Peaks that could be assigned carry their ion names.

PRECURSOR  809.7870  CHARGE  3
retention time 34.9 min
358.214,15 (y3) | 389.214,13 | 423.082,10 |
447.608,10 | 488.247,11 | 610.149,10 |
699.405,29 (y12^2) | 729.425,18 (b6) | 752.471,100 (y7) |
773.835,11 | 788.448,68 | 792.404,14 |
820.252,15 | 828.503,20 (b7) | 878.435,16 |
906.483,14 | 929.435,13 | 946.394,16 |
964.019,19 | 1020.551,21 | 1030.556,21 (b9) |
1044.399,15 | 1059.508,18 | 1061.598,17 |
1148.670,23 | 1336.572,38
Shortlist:
1. KLM(ox)LNLVSDFQQNKPLALNPK	0.90
Mods: oxidation on M3
Theoretical neutral mass: 2426.3356 Da
Precursor mass error: +1.5 ppm
Explained intensity: 35%
Bonds covered: 5 of 20
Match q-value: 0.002
Measured neutral mass: 2426.339 Da

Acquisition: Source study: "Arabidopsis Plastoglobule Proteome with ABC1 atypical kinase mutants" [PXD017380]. Organism: Arabidopsis thaliana. Experimental condition: strain: Col-0; time: 2.5 weeks growth; medium: soil, 16 hour photoperiod. Digestion was done with trypsin. Instrument | Q Exactive.